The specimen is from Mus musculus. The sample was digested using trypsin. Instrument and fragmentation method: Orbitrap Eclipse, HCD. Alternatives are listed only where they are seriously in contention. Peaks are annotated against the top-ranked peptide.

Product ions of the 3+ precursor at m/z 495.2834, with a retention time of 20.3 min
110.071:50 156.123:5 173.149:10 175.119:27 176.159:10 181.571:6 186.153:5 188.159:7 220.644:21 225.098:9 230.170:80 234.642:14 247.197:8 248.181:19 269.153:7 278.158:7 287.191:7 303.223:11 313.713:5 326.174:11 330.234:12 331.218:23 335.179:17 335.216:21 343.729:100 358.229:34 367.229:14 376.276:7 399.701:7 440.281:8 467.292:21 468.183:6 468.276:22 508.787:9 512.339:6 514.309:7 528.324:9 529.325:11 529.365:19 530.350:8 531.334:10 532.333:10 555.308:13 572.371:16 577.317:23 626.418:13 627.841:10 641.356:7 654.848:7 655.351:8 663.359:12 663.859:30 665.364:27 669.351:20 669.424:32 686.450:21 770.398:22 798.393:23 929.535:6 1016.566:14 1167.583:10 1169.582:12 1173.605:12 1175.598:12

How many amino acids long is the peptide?
Residues: 9.

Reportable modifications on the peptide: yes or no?
Yes, a TMT 6/10/11-plex tag on the N-terminus and a TMT 6/10/11-plex tag on K8.

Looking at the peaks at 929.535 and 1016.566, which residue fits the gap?
That is a gap of 87.031, so it matches serine (S) (residue mass 87.032).

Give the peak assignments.
imm. H at 110.071, y1 at 175.119, internal HS at 225.098, intact tag at 230.170, b2^2 at 234.642, b3-H2O^2 at 269.153, b3^2 at 278.158, a1 at 303.223, b4-H2O^2 at 326.174, b1 at 331.218, b4^2 at 335.179, y4-NH3^2 at 335.216, y4^2 at 343.729, b5^2 at 399.701, a2 at 440.281, internal HSNE at 468.183, b2 at 468.276, y7^2 at 508.787, internal PGK[+229.1629] at 512.339, b3 at 555.308, y3-NH3 at 572.371, y8^2 at 577.317, a4 at 641.356, b4 at 669.351, y4-NH3 at 669.424, y4 at 686.450, a5 at 770.398, b5 at 798.393, y6 at 929.535, y7 at 1016.566

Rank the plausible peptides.
[+229.1629]-THSNEPGK[+229.1629]R
Probability: 99%
Lower-ranked matches: n/a